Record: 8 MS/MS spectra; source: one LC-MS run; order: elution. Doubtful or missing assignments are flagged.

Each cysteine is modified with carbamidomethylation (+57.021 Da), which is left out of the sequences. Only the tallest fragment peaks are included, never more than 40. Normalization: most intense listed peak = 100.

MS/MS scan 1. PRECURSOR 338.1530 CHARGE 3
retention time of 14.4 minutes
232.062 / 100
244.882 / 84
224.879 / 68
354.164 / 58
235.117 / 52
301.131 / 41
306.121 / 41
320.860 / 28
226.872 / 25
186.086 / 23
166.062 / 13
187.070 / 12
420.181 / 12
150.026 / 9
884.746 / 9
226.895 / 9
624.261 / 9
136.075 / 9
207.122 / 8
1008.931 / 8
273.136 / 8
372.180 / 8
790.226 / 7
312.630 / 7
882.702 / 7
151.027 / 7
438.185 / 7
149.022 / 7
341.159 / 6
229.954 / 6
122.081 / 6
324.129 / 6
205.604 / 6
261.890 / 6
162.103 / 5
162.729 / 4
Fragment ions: 341.159 = y3, 235.117 = b2, 372.180 = b3, 186.086 = y2-H2O, 187.070 = y2-NH3, 324.129 = y3-NH3, 624.261 = y5-NH3, 312.630 = y5-NH3^2+, 354.164 = b3-H2O, 207.122 = a2, 438.185 = HHY internal, 136.075 = immonium Y
Candidate: HPHHYHQG [highly likely, 90%]
Formula: C45H57N17O11 | Precursor mass error: -5.1 ppm | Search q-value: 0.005

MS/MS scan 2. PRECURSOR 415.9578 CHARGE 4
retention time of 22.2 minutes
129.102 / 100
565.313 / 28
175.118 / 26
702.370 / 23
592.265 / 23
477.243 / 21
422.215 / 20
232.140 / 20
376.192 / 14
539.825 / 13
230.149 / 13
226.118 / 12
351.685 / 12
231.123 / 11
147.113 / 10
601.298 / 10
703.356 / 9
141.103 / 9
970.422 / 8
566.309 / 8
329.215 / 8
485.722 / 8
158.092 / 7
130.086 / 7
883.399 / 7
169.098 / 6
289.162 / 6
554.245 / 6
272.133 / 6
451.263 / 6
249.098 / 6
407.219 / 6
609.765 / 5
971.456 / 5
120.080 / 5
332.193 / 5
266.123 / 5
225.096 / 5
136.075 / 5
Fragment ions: 175.118 = y1, 232.140 = y2, 289.162 = y3, 376.192 = y4, 477.243 = y5, 592.265 = y6, 883.399 = y9, 970.422 = y10, 485.722 = y10^2+, 554.245 = y11^2+, 230.149 = b2, 329.215 = b3, 158.092 = y1-NH3, 272.133 = y3-NH3, 609.765 = y12-NH3^2+
Candidate: TKVPQHSGPHDTSGGR [almost certain, 99%]
Formula: C68H109N25O24 | Precursor mass error: -3.4 ppm | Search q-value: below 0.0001

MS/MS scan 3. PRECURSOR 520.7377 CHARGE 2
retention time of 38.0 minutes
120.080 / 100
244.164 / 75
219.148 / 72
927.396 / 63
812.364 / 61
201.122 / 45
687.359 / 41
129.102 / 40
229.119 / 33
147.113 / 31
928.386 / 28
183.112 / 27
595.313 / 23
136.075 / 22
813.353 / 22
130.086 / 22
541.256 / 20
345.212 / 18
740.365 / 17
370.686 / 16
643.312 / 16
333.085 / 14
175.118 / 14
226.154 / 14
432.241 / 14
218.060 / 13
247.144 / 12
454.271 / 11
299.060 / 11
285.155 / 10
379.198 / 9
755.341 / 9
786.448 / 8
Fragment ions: 147.113 = y1, 244.164 = y2, 345.212 = y3, 432.241 = y4, 595.313 = y5, 755.341 = y6, 812.364 = y7, 927.396 = y8, 229.119 = b2, 129.102 = y1-H2O, 130.086 = y1-NH3, 226.154 = y2-H2O, 201.122 = a2, 218.060 = GC internal, 333.085 = DGC internal, 136.075 = immonium Y
Candidate: LDGCYSTPK [almost certain, 99%]
Formula: C44H69N11O16S | Precursor mass error: -3.5 ppm | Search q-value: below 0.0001

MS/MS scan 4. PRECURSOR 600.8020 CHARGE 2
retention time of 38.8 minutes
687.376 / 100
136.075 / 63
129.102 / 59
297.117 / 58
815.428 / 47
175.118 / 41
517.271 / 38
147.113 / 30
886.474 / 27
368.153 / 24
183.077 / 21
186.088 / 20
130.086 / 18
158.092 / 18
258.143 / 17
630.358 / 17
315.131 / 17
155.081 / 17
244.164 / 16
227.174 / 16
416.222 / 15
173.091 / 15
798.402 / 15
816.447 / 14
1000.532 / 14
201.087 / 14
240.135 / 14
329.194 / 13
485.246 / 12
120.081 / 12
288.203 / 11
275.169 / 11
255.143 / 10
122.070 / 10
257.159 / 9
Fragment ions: 175.118 = y1, 329.194 = y3, 416.222 = y4, 517.271 = y5, 630.358 = y6, 687.376 = y7, 815.428 = y8, 886.474 = y9, 1000.532 = y10, 201.087 = b2, 315.131 = b3, 158.092 = y1-NH3, 255.143 = y2-NH3, 798.402 = y8-NH3, 183.077 = b2-H2O, 297.117 = b3-H2O, 368.153 = b4-H2O, 173.091 = a2, 155.081 = GP internal, 186.088 = AN internal
Candidate: EANAQGLTSGPR [almost certain, 99%]
Formula: C48H81N17O19 | Precursor mass error: -0.0 ppm | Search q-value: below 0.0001

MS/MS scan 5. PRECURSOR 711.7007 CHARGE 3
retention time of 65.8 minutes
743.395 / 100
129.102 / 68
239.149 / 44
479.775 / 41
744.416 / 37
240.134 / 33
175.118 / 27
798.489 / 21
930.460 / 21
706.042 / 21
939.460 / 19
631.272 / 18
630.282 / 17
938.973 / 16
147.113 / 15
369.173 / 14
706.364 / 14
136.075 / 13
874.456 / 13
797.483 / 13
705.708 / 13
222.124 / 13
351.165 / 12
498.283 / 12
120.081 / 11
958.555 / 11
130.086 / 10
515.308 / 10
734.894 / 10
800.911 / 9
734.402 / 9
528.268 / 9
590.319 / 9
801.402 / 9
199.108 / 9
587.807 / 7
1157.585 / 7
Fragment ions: 175.118 = y1, 515.308 = y4, 958.555 = y9, 479.775 = y9^2+, 587.807 = y11^2+, 743.395 = y14^2+, 800.911 = y15^2+, 874.456 = y16^2+, 938.973 = y17^2+, 498.283 = y4-NH3, 1157.585 = y11-NH3, 734.402 = y14-H2O^2+, 734.894 = y14-NH3^2+, 930.460 = y17-NH3^2+, 239.149 = b2-H2O, 240.134 = b2-NH3, 369.173 = b3-NH3, 630.282 = b5-H2O, 631.272 = b5-NH3, 801.402 = b15-NH3^2+, 705.708 = parent-H2O^3+, 199.108 = PT internal, 528.268 = PTITD internal, 120.081 = immonium F, 706.042 = parent-H2O^3+ M+1
Candidate: QKEFDPTITDGSLSVPSRR [highly likely, 90%]
Formula: C91H149N27O32 | Precursor mass error: -2.8 ppm | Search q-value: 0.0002

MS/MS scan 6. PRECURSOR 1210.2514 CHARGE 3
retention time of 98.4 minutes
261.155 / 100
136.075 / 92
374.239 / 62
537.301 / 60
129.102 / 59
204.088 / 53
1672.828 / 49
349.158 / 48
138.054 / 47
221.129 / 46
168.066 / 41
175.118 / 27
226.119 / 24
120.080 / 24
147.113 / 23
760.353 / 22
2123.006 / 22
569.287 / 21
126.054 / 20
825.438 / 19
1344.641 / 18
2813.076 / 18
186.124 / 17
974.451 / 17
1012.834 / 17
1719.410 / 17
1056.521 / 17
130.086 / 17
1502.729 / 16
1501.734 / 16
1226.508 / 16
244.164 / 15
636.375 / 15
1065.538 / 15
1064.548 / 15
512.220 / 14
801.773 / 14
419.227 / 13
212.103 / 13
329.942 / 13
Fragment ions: 147.113 = y1, 261.155 = y2, 374.239 = y3, 537.301 = y4, 636.375 = y5, 760.353 = b6, 1064.548 = b19^2+, 129.102 = y1-H2O, 130.086 = y1-NH3, 1056.521 = b9-NH3, 221.129 = a2, 212.103 = PN internal, 120.080 = immonium F, 136.075 = immonium Y
Candidate: TFPNHYTIVTGLYPESHGIIDNNMYDVYLNK [about even, 60%]

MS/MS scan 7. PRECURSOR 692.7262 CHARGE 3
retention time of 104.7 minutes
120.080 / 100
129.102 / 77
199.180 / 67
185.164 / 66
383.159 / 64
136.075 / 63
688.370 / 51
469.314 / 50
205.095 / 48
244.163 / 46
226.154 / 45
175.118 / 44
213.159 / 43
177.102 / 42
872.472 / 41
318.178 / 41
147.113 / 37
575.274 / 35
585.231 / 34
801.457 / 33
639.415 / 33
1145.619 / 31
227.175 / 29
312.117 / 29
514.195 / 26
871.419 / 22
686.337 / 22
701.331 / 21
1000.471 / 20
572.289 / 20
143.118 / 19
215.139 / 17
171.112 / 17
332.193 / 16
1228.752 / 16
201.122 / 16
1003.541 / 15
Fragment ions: 147.113 = y1, 244.163 = y2, 469.314 = y4, 639.415 = y6, 227.175 = b2, 572.289 = b5, 129.102 = y1-H2O, 226.154 = y2-H2O, 199.180 = a2, 136.075 = immonium Y
Candidate: ILEESLYAYELLGIPKPK [highly likely, 90%]
Formula: C99H158N20O28 | Precursor mass error: +0.6 ppm | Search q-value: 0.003

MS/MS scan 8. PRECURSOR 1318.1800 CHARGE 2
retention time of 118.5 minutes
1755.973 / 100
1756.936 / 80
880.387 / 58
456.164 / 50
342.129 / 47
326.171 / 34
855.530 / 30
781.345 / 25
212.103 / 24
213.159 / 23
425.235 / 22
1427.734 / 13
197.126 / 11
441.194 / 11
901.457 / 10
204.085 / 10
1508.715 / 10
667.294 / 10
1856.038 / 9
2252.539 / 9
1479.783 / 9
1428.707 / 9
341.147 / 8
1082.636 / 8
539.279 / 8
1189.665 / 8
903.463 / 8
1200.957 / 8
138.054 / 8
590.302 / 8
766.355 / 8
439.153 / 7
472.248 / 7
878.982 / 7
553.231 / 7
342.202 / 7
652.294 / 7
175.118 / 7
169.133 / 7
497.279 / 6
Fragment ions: 855.530 = y8, 1082.636 = y10, 1755.973 = y17, 212.103 = b2, 341.147 = b3, 456.164 = b4, 553.231 = b5, 652.294 = b6, 781.345 = b7, 880.387 = b8, 439.153 = b4-NH3, 169.133 = PV-CO internal, 197.126 = PV internal, 213.159 = VI internal, 326.171 = PVE internal, 342.129 = PED internal, 667.294 = PEDPVE internal
Candidate: NPEDPVEVPGGFLSDLNPASLQVIK [highly likely, 90%]
Formula: C118H187N29O39 | Precursor mass error: -3.3 ppm | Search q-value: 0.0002

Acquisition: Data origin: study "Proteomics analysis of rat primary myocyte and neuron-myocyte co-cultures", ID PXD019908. Sample: Rattus norvegicus. The study asks how sympathetic neurons affect cardiomyocyte network dynamics and conduction, using neonatal rat cardiomyocyte monocultures and sympathetic stellate neuron–cardiomyocyte co-cultures. Label-free proteomics compared co-cultures with myocyte monocultures. Only the co-culture runs are in this set. Peptides were produced with trypsin as the protease. The data come from Q Exactive.